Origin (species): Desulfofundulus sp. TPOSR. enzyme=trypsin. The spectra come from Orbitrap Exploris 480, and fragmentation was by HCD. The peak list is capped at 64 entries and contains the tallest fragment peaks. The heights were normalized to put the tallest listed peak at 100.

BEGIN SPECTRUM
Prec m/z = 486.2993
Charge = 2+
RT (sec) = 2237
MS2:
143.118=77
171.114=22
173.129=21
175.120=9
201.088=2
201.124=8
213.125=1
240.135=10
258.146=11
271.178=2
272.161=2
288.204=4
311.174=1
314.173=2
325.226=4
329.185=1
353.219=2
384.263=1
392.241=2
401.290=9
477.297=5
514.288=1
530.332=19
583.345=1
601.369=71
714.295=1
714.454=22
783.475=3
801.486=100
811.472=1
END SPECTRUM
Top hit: GISLAELIR (confident)
Mods: none | Formula: C43H78N12O13 | Share of listed intensity explained: 97% | Bond coverage: 7 of 8 | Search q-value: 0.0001 | Measured neutral mass: 970.584 Da | Residues the ladder does not order: G1-I2
Labelled peaks: {"143.118": "a(2)", "171.114": "b(2)", "173.129": "int IS-CO", "175.120": "y(1)", "201.088": "int AE", "201.124": "int IS", "240.135": "b(3)-H2O", "258.146": "b(3)", "271.178": "y(2)-NH3", "272.161": "int SLA", "288.204": "y(2)", "314.173": "int LAE", "353.219": "b(4)-H2O", "384.263": "y(3)-NH3", "392.241": "y(7)-H2O^2", "401.290": "y(3)", "477.297": "precursor-H2O^2", "530.332": "y(4)", "601.369": "y(5)", "714.454": "y(6)", "783.475": "y(7)-H2O", "801.486": "y(7)"}